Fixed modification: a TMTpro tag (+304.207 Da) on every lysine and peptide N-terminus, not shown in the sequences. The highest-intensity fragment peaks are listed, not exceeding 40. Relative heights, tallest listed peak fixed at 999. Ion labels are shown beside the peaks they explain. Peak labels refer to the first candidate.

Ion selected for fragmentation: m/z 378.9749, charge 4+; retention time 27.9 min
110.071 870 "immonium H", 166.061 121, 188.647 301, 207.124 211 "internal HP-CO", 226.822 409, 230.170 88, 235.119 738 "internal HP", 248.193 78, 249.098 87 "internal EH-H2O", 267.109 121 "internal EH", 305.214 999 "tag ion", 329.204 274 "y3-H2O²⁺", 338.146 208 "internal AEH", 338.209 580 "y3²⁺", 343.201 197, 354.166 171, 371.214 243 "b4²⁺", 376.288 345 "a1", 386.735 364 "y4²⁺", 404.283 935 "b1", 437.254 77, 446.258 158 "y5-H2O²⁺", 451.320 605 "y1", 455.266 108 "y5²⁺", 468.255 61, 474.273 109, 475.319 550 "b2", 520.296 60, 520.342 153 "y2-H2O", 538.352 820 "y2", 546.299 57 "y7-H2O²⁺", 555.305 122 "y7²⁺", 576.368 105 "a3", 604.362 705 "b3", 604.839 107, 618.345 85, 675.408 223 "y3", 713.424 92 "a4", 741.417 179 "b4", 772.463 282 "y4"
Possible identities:
#1 VAEHPHSK - secure, 99%
Modifications: only the fixed ones
Calculated monoisotopic mass: 1511.8706 Da
Precursor mass error: -0.0 ppm
Matched intensity: 84%
Backbone bonds with an ion: 7 of 7
Order taken from the database: none

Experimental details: Proteolysis: trypsin. Measured on Orbitrap Fusion Lumos.